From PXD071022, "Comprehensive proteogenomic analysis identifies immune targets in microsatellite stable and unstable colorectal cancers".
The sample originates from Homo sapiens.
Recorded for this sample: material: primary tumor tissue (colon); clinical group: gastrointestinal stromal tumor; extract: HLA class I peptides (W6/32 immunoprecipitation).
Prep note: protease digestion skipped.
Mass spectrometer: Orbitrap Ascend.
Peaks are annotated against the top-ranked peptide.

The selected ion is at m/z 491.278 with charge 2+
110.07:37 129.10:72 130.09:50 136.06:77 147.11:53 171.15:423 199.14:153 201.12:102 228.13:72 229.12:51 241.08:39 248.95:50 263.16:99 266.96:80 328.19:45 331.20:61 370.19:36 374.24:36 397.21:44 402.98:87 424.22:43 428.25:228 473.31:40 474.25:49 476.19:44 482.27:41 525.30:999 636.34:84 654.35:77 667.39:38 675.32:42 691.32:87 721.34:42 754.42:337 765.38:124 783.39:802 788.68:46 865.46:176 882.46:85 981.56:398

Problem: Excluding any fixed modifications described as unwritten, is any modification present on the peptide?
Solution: Negative.

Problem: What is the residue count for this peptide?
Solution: Its length is 9 residues.

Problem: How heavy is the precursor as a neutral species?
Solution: It is 980.541 Da, since (m/z − 1.00728) × 2 gives that value.

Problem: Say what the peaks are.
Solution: y1 +K (147.11), y3 +NL (374.24), y4 +V (473.31), y6 +GH (667.39), y7 +S (754.42), b2 +VQ (228.13), y1-H2O (129.10), y1-NH3 (130.09), parent-H2O++ (482.27), imm. H (110.07)

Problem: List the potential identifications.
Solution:
* VQSGHVNLK | 99%
Apparently also in the isolation window: VVEEPPPSK [z=2] - b2 (199.14), b3 (328.19), y3 (331.20), y4 (428.25), y5 (525.30), y6 (654.35), y7 (783.39), y8 (882.46)